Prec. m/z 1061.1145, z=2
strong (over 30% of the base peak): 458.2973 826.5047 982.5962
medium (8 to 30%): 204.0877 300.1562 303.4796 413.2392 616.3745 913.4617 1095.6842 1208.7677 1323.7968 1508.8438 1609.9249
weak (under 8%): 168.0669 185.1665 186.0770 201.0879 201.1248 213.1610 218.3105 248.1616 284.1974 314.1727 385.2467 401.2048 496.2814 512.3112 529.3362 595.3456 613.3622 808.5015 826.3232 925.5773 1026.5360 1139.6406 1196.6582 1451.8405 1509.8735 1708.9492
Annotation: 185.1665 -> a2, 201.0879 -> internal AE, 201.1248 -> internal VT, 213.1610 -> b2, 248.1616 -> y2, 284.1974 -> b3, 300.1562 -> internal AEV, 314.1727 -> internal LAE, 385.2467 -> a4, 401.2048 -> internal AEVT, 413.2392 -> b4, 458.2973 -> y4, 512.3112 -> b5, 529.3362 -> y5, 595.3456 -> b6-H2O, 613.3622 -> b6, 616.3745 -> y6, 808.5015 -> y8-H2O, 826.5047 -> y8, 913.4617 -> b9, 925.5773 -> y9, 982.5962 -> y10, 1026.5360 -> b10, 1095.6842 -> y11, 1139.6406 -> b11, 1196.6582 -> b12, 1208.7677 -> y12, 1323.7968 -> y13, 1451.8405 -> y14, 1609.9249 -> y16
ID: VLAEVTGQDLLGVPLSAPLTK
Estimated probability: 99%
Mods: none
Chemical formula: C96H165N23O30
Mass error: +2.4 ppm
Intensity explained: 85%
Backbone bonds with an ion: 16 of 20
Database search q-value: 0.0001
Order not fixed by the main ion series: V1-L2, P14-L15, P18-L19, T20-K21

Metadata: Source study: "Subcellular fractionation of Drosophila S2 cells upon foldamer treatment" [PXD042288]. The material is from Drosophila melanogaster. Recorded for this sample: material: cultured cells; medium: Schneider's Drosophila medium; time: 48 h. The proteins underwent trypsin digestion. Peptides were fragmented with HCD and the spectra were recorded on Q Exactive HF.